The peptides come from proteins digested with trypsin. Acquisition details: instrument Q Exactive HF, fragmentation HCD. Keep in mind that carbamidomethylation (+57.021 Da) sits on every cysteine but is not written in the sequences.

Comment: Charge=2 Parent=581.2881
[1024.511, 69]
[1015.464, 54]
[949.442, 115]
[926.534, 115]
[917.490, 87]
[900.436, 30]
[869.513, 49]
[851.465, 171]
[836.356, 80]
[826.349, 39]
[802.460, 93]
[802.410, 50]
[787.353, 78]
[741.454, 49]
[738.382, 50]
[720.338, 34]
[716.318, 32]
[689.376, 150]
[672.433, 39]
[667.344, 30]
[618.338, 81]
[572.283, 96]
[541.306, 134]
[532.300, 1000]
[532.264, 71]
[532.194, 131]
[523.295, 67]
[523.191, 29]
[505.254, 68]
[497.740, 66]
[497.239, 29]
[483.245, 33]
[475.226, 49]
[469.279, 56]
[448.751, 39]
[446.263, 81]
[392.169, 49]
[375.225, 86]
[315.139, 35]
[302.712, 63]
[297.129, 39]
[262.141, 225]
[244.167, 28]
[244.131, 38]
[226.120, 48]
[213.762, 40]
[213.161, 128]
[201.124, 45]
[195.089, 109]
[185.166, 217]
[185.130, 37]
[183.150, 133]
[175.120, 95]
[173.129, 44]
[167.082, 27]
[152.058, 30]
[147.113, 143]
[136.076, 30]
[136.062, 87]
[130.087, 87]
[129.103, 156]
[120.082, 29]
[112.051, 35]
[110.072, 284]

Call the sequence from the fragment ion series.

For precursor m/z 581.2881 and charge 2+: neutral mass 1160.562 Da.

y series, reading in from the C-terminus, initial value water plus a proton (19.018):
y1 147.113: +128.095 = K
y2 262.141: +115.028 = D
y3 375.225: +113.084 = L/I
y4 446.263: +71.038 = A
y6 672.433: +226.170 = maybe L/I + L/I
y? 1024.511: +352.078 = a stretch that the mass alone does not identify
Gap from the last y ion to MH+: 137.06 = H

The b-ion series, read from the N-terminus, with a start of 1.007 (one proton):
b2 195.089: +194.082 = a gap that may be G + H (this step gives no order)
b? 716.318: +521.229 = a stretch that the mass alone does not identify
b? 787.353: +71.035 = A
b? 900.436: +113.083 = L/I
b? 1015.464: +115.028 = D
From the last b ion to the whole peptide (MH+ - H2O): 128.09 = K

Between the cleavages of b 195.089 and y 1024.511, by the precursor mass: 57.02 = G
Between the cleavages of b 195.089 and y 672.433, by the precursor mass: 295.05 = a stretch that the mass alone does not identify

Result: HG(295.05 Da)(226.170 Da)ALDK, incomplete where a mass is shown. L = Leu or Ile.

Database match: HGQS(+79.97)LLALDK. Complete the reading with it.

- QS(+79.97): calculated 295.057, observed 295.05
- LL: calculated 226.168, observed 226.170
Its calculated mass is 1160.559 Da, and the precursor gives 1160.562.

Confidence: secure, 99%
Peak labels:
H immonium: 110.072
y1-H2O: 129.103
y1-NH3: 130.087
y1: 147.113
int. LA: 185.130
b2: 195.089
y2-H2O: 244.131
y2: 262.141
y3: 375.225
b4-H3PO4: 392.169
y4: 446.263
b5-H3PO4: 505.254
prec-H3PO4 2+: 532.300
prec-H2O 2+: 572.283
b6-H3PO4: 618.338
y6: 672.433
b7-H3PO4: 689.376
b6: 716.318
y7-H3PO4: 741.454
b7: 787.353
b8-H3PO4: 802.460
y8-H3PO4: 869.513
b8: 900.436
b9-H3PO4: 917.490
y9-H3PO4: 926.534
b9: 1015.464
y9: 1024.511